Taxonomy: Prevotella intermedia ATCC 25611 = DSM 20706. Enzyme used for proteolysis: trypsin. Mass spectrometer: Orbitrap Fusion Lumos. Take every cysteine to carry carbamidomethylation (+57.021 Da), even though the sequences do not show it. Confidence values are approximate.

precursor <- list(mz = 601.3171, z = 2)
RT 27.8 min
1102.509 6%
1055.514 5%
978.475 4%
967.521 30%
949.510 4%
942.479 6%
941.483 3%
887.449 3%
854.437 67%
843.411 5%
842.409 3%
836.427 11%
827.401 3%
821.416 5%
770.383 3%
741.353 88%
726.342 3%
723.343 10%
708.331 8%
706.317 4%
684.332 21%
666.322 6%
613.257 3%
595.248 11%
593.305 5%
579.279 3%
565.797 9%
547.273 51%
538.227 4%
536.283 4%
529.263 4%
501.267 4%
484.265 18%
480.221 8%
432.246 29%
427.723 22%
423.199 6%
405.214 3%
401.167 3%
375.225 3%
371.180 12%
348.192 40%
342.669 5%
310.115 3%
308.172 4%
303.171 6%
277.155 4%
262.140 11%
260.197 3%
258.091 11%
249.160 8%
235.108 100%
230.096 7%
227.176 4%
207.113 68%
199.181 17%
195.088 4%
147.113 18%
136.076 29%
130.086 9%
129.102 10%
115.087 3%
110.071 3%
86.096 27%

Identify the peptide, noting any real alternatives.
AYIIGHDGLDK
Chance of being right: 99%
Next best: -

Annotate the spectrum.
imm. L/I = 86.096, imm. H = 110.071, y1-H2O = 129.102, y1-NH3 = 130.086, imm. Y = 136.076, y1 = 147.113, GH internal = 195.088, II-CO internal = 199.181, a2 = 207.113, II internal = 227.176, b2 = 235.108, YI-CO internal = 249.160, y2 = 262.140, YI internal = 277.155, IGH internal = 308.172, GHD internal = 310.115, y6++ = 342.669, b3 = 348.192, y7++ = 371.180, y3 = 375.225, DGLD internal = 401.167, IGHD internal = 423.199, y8++ = 427.723, y4 = 432.246, y9++ = 484.265, y5-H2O = 529.263, y5 = 547.273, y10++ = 565.797, y6-H2O = 666.322, y6 = 684.332, y7-H2O = 723.343, y7 = 741.353, b7 = 770.383, b8 = 827.401, y8-H2O = 836.427, y8 = 854.437, y9-H2O = 949.510, y9 = 967.521, b10 = 1055.514